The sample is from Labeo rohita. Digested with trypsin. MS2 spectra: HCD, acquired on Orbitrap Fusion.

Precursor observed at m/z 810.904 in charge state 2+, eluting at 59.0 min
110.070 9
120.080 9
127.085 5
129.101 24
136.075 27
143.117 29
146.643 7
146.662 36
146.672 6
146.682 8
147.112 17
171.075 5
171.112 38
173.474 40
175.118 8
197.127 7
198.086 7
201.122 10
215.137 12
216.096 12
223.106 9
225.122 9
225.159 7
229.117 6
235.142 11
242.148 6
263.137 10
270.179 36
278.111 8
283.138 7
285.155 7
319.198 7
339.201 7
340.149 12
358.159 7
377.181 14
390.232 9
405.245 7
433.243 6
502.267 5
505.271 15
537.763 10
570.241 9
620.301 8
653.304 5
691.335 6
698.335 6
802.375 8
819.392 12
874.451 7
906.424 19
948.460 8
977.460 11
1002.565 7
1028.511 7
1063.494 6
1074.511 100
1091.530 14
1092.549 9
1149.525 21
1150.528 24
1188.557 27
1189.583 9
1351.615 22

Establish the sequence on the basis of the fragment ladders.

From precursor m/z 810.904 and charge 2+, the neutral mass comes to 1619.793 Da.

y ions: C-terminus first, starting mass water plus a proton (19.018):
y1 147.112: +128.094 = K
y3 319.198: +172.086 = a gap that may be A + T (this step gives no order)
y4 505.271: +186.073 = W
y5 620.301: +115.030 = D
y6 691.335: +71.034 = A
y7 819.392: +128.057 = Q
y8 906.424: +87.032 = S
y9 977.460: +71.036 = A
y10 1074.511: +97.051 = P
y11 1188.557: +114.046 = N
y12 1351.615: +163.058 = Y
Between the last y ion and the whole peptide (MH+): 269.19 = a gap that may be L/I + R (this step gives no order)

Here is the b series, read from the N-terminus and starting from a proton (1.007):
b2 171.112: +170.105 = a gap that may be A + V, or G + L/I (this step gives no order)
b3 270.179: +99.067 = V
b4 433.243: +163.064 = Y

Partial sequence: (170.105 Da)VYNPASQADW(172.086 Da)K.

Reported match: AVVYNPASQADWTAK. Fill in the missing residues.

170.105 Da is AV, whose residues add up to 170.106.
172.086 Da is TA, whose residues add up to 172.085.
Its calculated mass is 1619.794 Da, and the precursor gives 1619.793.

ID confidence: confident, 99%
Matched peaks: {"129.101": "y1-H2O", "136.075": "immonium Y", "143.117": "a2", "147.112": "y1", "171.112": "b2", "198.086": "internal SQ-H2O", "201.122": "y2-NH3", "216.096": "internal SQ", "235.142": "internal VY-CO", "263.137": "internal VY", "270.179": "b3", "278.111": "internal YN", "283.138": "internal NPA", "319.198": "y3", "377.181": "internal VYN", "405.245": "a4", "433.243": "b4", "505.271": "y4", "537.763": "y10^2+", "620.301": "y5", "691.335": "y6", "819.392": "y7", "906.424": "y8", "977.460": "y9", "1074.511": "y10", "1188.557": "y11", "1351.615": "y12"}